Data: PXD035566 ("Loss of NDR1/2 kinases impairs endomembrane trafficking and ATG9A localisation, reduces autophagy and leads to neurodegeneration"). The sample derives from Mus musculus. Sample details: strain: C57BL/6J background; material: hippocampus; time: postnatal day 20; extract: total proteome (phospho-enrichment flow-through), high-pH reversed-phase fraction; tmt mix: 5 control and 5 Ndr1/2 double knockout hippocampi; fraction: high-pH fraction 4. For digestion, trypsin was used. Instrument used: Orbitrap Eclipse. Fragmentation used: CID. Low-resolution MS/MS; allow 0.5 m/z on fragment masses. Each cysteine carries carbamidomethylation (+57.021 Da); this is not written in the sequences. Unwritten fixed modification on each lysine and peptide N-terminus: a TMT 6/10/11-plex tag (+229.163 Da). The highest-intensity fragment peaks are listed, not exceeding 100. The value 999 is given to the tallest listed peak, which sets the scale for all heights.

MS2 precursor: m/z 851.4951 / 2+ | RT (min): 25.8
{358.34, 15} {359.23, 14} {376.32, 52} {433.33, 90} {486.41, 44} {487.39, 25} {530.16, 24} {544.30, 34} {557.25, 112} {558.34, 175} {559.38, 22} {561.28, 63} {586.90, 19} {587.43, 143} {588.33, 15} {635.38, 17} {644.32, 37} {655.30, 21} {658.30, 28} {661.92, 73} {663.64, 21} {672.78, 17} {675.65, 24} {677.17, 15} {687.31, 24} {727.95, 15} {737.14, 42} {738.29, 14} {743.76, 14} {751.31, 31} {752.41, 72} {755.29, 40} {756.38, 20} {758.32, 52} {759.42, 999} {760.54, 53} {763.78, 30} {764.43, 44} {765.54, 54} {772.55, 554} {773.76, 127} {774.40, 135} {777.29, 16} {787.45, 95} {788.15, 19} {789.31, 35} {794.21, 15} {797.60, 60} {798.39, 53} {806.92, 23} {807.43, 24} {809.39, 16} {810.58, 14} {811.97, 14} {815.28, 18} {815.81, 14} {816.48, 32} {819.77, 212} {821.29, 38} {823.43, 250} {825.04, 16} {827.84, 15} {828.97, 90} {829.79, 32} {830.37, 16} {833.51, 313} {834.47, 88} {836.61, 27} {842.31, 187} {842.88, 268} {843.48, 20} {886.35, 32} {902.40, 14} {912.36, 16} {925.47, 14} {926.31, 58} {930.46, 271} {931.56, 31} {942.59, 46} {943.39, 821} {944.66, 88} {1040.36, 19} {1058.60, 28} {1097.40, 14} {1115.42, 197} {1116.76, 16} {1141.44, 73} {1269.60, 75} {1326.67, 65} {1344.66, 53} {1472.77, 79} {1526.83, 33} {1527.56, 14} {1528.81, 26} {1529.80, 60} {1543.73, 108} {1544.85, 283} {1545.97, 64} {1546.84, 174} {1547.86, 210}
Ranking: {"KGDGNPNQGK": "99%"}
PTMs: only the fixed ones
Chemical formula: C64[13C]12H127N18[15N]3O22
Mass error: -1.3 ppm
Matched intensity: 49%
Bond coverage: 8 of 9
From protein: Ribosome-binding protein 1 (Rrbp1, Q99PL5)
Residues the ladder does not order: P6-N7
Interpreted peaks: y1 (376.32); y2 (433.33); y3-NH3 (544.30); y9++ (558.34); y3 (561.28); b1 (587.43); b1 iso1 (588.33); b2 (644.32); y4-NH3 (658.30); y5-NH3 (755.29); y5-NH3 iso1 (756.38); b3 (759.42); b3 iso1 (760.54); y5 (772.55); b4 (816.48); p-H2O++ (842.31); y6 (886.35); b5 (930.46); b5 iso1 (931.56); y7 (943.39); y8 (1058.60); y9 (1115.42); b7 (1141.44); b8 (1269.60); b9 (1326.67)